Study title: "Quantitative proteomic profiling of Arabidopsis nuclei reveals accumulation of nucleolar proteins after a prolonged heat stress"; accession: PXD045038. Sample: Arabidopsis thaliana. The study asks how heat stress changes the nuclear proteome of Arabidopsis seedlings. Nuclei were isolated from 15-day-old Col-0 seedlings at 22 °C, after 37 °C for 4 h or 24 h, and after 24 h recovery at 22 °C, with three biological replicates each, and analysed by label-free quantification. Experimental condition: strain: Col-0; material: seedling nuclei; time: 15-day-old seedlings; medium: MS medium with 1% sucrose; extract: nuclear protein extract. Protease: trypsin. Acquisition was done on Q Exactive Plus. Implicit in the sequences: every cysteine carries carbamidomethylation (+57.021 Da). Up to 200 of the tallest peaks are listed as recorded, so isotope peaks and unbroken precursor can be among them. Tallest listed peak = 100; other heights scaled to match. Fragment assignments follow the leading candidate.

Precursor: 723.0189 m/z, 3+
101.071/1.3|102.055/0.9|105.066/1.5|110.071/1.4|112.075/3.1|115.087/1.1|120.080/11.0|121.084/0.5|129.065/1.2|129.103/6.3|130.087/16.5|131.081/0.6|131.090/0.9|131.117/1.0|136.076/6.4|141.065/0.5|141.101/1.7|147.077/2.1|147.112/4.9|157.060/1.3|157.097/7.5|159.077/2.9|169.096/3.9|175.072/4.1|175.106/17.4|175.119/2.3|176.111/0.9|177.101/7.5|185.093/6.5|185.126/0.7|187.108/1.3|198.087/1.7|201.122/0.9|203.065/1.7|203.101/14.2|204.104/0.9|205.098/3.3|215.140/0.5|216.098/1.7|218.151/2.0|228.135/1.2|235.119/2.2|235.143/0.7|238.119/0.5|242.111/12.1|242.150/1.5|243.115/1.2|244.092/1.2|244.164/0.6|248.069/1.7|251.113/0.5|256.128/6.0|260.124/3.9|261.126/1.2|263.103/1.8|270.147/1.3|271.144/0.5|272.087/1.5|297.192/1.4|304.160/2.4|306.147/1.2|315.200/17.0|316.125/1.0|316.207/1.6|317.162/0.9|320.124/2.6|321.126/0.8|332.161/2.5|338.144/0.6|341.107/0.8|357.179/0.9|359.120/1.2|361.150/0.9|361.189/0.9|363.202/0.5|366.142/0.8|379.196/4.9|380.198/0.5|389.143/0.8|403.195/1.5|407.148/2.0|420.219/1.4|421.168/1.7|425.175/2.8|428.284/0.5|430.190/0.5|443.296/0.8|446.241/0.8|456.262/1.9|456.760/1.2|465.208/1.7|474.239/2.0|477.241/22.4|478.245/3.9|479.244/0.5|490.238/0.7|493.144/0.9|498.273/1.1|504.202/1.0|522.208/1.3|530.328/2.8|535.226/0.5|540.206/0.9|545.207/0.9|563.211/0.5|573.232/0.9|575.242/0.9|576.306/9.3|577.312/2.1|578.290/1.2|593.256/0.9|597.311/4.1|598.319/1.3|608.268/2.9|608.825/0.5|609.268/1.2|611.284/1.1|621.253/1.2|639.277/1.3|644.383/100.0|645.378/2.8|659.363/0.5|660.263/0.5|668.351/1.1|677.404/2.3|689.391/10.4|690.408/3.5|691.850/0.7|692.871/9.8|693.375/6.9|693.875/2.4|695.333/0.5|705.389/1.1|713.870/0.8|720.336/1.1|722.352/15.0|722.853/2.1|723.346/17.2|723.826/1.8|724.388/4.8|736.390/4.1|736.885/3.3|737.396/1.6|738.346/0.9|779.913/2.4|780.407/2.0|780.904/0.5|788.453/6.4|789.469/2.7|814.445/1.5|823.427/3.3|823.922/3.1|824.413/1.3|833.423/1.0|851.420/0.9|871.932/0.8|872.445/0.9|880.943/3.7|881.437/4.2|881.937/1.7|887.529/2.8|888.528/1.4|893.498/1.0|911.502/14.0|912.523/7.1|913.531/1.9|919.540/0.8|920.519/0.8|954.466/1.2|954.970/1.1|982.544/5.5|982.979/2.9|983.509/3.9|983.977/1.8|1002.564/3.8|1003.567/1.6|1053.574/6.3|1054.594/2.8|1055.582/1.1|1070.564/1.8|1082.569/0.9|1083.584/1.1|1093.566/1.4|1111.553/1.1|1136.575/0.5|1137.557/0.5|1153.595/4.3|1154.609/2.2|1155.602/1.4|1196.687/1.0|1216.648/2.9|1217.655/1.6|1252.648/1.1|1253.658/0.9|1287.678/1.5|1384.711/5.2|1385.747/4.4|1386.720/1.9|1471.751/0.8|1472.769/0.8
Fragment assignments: 147.112 = y1+ +K; 218.151 = y2+ +A; 315.200 = y3+ +P; 443.296 = y4+ +K; 530.328 = y5+ +S; 677.404 = y6+ +F; 814.445 = y7+ +H; 911.502 = y8+ +P; 456.262 = y8++; 982.544 = y9+ +A; 1053.574 = y10+ +A; 1216.648 = y11+ +Y; 608.825 = y11++; 1287.678 = y12+ +A; 1384.711 = y13+ +P; 692.871 = y13++; 1471.751 = y14+ +S; 736.390 = y14++; 779.913 = y15++ +S; 823.427 = y16++ +S; 880.943 = y17++ +D; 954.466 = y18++ +F; 982.979 = y19++ +G; 203.101 = b2+ +TT; 260.124 = b3+ +G; 129.103 = y1-H2O+; 130.087 = y1-NH3+; 201.122 = y2-NH3+; 297.192 = y3-H2O+; 893.498 = y8-H2O+; 871.932 = y17-H2O++; 185.093 = b2-H2O+; 242.111 = b3-H2O+; 504.202 = b5-H2O+; 175.106 = a2+; 238.119 = int. SPA-H2O; 256.128 = int. SPA; 306.147 = int. TGF; 320.124 = int. GFD; 332.161 = int. PAY; 363.202 = int. FSK; 403.195 = int. PAYA; 421.168 = int. TGFD; 597.311 = int. PHFSK; 110.071 = immonium H; 120.080 = immonium F; 136.076 = immonium Y; 121.084 = immonium F M+1; 131.090 = y1-NH3+ M+1; 176.111 = a2+ M+1; 204.104 = b2+ M+1; 243.115 = b3-H2O+ M+1; 261.126 = b3+ M+1; 316.207 = y3+ M+1; 321.126 = int. GFD M+1; 456.760 = y8++ M+1; 598.319 = int. PHFSK M+1; 693.375 = y13++ M+1; 693.875 = y13++ M+2; 736.885 = y14++ M+1; 823.922 = y16++ M+1; 954.970 = y18++ M+1; 1217.655 = y11+ M+1
Peptide call: TTGFDSSSPAYAAPHFSKPAK
Conf.: 0.99
Also possible: none found
PTMs: none
Calculated mass: 2166.0382 Da
Explained intensity: 38%
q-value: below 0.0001
Observed mass: 2166.035 Da